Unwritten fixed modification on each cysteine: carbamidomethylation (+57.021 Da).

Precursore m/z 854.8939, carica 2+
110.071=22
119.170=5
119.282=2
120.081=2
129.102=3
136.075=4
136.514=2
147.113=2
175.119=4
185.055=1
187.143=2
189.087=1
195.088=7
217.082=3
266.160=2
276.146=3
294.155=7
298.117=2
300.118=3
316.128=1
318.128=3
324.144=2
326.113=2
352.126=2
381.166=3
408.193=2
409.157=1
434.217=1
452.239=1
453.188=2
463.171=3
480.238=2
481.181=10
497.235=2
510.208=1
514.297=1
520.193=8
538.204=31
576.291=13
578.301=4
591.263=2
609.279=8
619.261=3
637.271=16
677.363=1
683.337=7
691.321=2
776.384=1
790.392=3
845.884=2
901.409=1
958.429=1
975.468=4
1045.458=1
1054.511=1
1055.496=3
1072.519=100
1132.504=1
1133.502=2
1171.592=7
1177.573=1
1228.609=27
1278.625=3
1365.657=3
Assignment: (+42.01)-DWHGVPGQVDAAMAGR
Confidence: 85%
Modified residues: acetylation on the N-terminus; Explained intensity: 83%; Protein match: Vitronectin (VTN, P04004); Species: Homo sapiens; Precursor neutral mass: 1707.773 Da
Peaks accounted for: 175.119 (y1) | 434.217 (y4) | 576.291 (y6) | 691.321 (y7) | 790.392 (y8) | 975.468 (y10) | 1072.519 (y11) | 1171.592 (y12) | 1228.609 (y13) | 1365.657 (y14) | 683.337 (y14++) | 776.384 (y15++) | 481.181 (b3) | 538.204 (b4) | 637.271 (b5) | 1133.502 (b10) | 1054.511 (y11-H2O) | 1055.496 (y11-NH3) | 326.113 (b2-H2O) | 463.171 (b3-H2O) | 520.193 (b4-H2O) | 619.261 (b5-H2O) | 316.128 (a2) | 453.188 (a3) | 510.208 (a4) | 609.279 (a5) | 845.884 (precursor-H2O++) | 195.088 (internal HG) | 294.155 (internal HGV) | 324.144 (internal WH) | 381.166 (internal WHG) | 480.238 (internal WHGV) | 497.235 (internal PGQVD) | 110.071 (H immonium)

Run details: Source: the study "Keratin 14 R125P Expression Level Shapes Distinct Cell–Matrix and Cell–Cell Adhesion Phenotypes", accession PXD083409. Species: Homo sapiens. Recorded for this sample: material: integrin adhesion complexes from keratinocytes; time: 72 h culture; extract: DTBP-crosslinked integrin adhesion complex isolation, in-gel trypsin digestion. Digestion was done with trypsin. Data acquired on Q Exactive HF.